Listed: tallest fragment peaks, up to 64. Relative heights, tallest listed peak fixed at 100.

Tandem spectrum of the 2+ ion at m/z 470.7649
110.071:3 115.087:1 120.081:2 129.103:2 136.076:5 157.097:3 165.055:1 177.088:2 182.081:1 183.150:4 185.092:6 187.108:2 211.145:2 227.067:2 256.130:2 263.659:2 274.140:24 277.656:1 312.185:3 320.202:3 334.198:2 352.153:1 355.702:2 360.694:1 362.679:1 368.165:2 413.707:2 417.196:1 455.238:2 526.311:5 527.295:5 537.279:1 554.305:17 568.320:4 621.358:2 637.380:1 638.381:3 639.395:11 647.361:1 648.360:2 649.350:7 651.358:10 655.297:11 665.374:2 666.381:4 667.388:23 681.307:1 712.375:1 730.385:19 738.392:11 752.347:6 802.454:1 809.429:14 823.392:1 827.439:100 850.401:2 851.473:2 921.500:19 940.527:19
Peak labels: y2 = 177.088, y3 = 274.140, y7 = 730.385, y8 = 827.439, b2 = 211.145, b5 = 568.320, b6 = 667.388, b6++ = 334.198, b8 = 851.473, y3-H2O = 256.130, y7-H2O = 712.375, y8-H2O = 809.429, a2 = 183.150, a6 = 639.395, p = 940.527, internal PS-CO = 157.097, internal PS = 185.092, internal PSRN = 455.238, internal PSRNV = 554.305, internal PSRNVP = 651.358
Proposed peptide: IPSRNVPSA (prob. 0.99)
PTMs: none | Molecular formula: C40H69N13O13 | Theoretical neutral mass: 939.5138 Da | Error: +1.6 ppm | Source protein: Protein Smaug homolog 1 (SAMD4A, Q9UPU9) | Protein positions: 601-609 | Organism: Homo sapiens | Measured neutral mass: 939.515 Da | Order taken from the database: S3-N5

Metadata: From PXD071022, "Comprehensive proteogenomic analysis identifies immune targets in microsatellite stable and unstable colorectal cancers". The biological material was derived from Homo sapiens. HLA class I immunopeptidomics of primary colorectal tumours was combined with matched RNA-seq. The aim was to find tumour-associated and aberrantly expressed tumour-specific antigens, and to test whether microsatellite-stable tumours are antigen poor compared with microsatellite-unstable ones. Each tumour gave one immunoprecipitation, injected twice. Conditions of this sample: material: primary tumor tissue (colon); clinical group: colorectal adenocarcinoma; extract: HLA class I peptides (W6/32 immunoprecipitation). Proteolytic digestion was not part of the sample preparation. Spectrometer: Orbitrap Ascend.